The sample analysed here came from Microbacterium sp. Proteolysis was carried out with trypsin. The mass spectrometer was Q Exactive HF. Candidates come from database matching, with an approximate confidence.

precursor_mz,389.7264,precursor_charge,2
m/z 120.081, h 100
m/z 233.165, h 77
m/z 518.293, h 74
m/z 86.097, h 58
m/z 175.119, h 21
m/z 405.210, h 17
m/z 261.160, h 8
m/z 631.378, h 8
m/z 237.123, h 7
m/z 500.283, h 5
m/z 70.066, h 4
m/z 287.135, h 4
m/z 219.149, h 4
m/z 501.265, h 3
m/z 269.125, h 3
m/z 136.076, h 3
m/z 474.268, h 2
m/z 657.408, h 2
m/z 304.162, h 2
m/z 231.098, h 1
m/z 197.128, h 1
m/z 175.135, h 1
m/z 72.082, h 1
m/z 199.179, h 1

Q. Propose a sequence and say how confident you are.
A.
1. FIGSLNK (confidence 90%)

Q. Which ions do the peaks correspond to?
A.
631.378,y6
261.160,b2
405.210,b4
518.293,b5
501.265,y5-NH3
500.283,b5-H2O
233.165,a2
86.097,imm. L/I
120.081,imm. F

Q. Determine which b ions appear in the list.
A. b2, b4 and b5.

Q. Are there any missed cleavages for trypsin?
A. None present.

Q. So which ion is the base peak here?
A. The ion imm. F gives the peak at m/z 120.081; it corresponds to the immonium ion of phenylalanine.

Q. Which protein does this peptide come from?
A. Replicative DNA helicase (NMQ05_04165, A0ACD4B8I9, Microbacterium maritypicum), residues 246 to 252 (shared; other genes: 1).